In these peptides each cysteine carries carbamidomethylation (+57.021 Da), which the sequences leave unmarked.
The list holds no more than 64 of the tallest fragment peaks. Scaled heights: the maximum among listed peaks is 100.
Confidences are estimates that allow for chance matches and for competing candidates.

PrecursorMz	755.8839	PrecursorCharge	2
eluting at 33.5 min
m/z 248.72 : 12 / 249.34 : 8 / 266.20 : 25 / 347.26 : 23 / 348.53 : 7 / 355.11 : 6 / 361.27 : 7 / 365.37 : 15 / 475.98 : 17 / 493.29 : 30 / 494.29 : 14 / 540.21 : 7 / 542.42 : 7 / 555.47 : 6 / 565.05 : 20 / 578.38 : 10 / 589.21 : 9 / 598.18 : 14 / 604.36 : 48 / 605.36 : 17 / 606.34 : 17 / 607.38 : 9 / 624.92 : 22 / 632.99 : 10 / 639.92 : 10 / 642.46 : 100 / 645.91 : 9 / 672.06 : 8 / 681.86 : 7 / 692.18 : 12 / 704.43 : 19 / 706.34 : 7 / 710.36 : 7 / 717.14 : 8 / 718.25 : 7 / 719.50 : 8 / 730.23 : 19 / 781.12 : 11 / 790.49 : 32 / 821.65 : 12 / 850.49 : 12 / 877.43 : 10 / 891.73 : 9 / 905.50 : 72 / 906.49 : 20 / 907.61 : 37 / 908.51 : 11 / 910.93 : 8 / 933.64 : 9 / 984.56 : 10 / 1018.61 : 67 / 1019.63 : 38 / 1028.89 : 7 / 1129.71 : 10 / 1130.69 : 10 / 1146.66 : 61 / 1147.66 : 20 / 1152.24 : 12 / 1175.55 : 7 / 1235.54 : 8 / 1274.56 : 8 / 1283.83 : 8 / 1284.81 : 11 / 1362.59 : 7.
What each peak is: {"y5+": 604.36, "y6+": 719.50, "y7+": 790.49, "y8+": 905.50, "y9+": 1018.61, "y10+": 1146.66, "y11+": 1283.83, "y11++": 642.46, "b3+": 365.37, "b4+": 493.29, "b6++": 361.27, "b8+": 907.61, "b11+": 1235.54, "y10-H2O++": 565.05, "b3-H2O+": 347.26, "b6-NH3+": 704.43, "a5+": 578.38, "y5+ iso1": 605.36, "y8+ iso1": 906.49, "b8+ iso1": 908.51, "y9+ iso1": 1019.63, "y10+ iso1": 1147.66}
ID: NIHQLDADLNTTR 99%
Chemical formula: C62H103N21O23 | Mass error: -0.2 ppm | Backbone bonds with an ion: 8 of 12 | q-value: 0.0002

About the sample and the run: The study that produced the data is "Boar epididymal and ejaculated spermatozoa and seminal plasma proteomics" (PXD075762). Sample from Sus scrofa domesticus. The sample: strain: Pietrain; material: epididymal spermatozoa; health: mature fertile; fraction: gel band 18; extract: SDS extraction, SDS-PAGE in-gel tryptic digest. Proteins were subjected to digestion with trypsin. Setup: LTQ Orbitrap Velos, CID. Fragments were measured at unit resolution, so match them within 0.5 m/z.